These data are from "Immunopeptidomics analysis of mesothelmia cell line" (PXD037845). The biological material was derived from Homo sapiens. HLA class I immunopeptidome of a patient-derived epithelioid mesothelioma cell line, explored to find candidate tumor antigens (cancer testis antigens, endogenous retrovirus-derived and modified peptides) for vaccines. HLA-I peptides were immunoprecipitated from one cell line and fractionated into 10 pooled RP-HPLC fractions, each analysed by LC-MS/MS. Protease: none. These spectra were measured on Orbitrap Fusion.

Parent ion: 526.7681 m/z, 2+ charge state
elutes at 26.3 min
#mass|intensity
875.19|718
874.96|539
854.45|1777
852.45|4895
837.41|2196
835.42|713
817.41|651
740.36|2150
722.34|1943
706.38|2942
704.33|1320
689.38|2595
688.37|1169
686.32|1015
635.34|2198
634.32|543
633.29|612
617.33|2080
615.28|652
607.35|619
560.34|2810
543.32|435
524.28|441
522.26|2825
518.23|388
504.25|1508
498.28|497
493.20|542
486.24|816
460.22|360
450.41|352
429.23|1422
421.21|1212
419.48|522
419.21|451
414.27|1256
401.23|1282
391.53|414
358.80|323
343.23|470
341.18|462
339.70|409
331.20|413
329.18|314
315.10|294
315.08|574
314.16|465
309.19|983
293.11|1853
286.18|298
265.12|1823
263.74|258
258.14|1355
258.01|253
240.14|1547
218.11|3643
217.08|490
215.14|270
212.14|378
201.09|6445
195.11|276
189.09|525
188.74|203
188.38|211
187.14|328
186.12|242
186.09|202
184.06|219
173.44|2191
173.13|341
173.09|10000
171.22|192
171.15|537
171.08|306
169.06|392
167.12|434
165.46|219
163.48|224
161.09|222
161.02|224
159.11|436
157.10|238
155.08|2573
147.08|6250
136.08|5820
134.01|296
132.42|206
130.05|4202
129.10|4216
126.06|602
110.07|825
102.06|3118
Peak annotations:
mz,ion
102.06,imm E
130.05,y1-NH3+
136.08,imm Y
147.08,y1+
173.09,a2+
187.14,TI-CO internal
201.09,b2+
215.14,TI internal
218.11,y2+
240.14,EK-H2O internal
258.14,EK internal
265.12,EY-CO internal
286.18,TIA internal
293.11,EY internal
331.20,y3+
343.23,KTI internal
414.27,KTIA internal
421.21,YEK internal
493.20,b4+
522.26,YEKT internal
543.32,y5-NH3+
560.34,y5+
689.38,y6+
704.33,b6-H2O+
722.34,b6+
817.41,b7-H2O+
835.42,b7+
852.45,y7+
Best hit: AEYEKTIAQ
Match confidence: 99%
Modifications: none
Elemental formula: C46H73N11O17
Calculated mass: 1051.5186 Da
Precursor mass error: +2.9 ppm
Explained intensity: 58%
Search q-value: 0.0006
Stretches of unproven order: A1-E2, K5-T6